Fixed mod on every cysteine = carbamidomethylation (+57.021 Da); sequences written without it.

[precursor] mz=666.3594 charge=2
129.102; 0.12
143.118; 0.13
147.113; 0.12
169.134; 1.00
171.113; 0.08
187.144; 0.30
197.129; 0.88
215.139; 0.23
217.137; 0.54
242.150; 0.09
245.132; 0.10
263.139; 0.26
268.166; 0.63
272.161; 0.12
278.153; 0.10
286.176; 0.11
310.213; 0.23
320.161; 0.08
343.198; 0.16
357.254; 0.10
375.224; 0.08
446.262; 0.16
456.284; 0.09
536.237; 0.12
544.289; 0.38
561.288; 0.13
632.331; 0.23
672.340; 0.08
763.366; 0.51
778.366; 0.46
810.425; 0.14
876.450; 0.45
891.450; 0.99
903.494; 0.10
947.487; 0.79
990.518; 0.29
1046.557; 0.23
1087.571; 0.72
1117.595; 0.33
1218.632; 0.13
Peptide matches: {"ITAVAIMADAVEK": 0.90}
Chemical formula: C58H102N14O19S | Error: -9.3 ppm | Intensity explained: 57% | Precursor neutral mass: 1330.704 Da | Order not fixed by the main ion series: V11-E12
Matched peaks: 129.102 y1-18, 143.118 AV-28 internal, 147.113 y1, 171.113 AV internal, 187.144 a2, 197.129 b2-18, 215.139 b2, 217.137 IM-28 internal, 242.150 AVA internal, 245.132 IM internal, 268.166 b3-18, 272.161 TAV internal, 286.176 b3, 343.198 TAVA internal, 375.224 y3, 446.262 y4, 456.284 b5, 561.288 y5, 632.331 y6, 763.366 y7, 876.450 y8, 947.487 y9, 1046.557 y10, 1117.595 y11, 1218.632 y12

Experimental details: The sample was taken from Moorella thermoacetica ATCC 39073. Experimental condition: strain: ATCC 39073. Enzyme: trypsin. Precursors were fragmented using HCD; instrument: Orbitrap Fusion Lumos.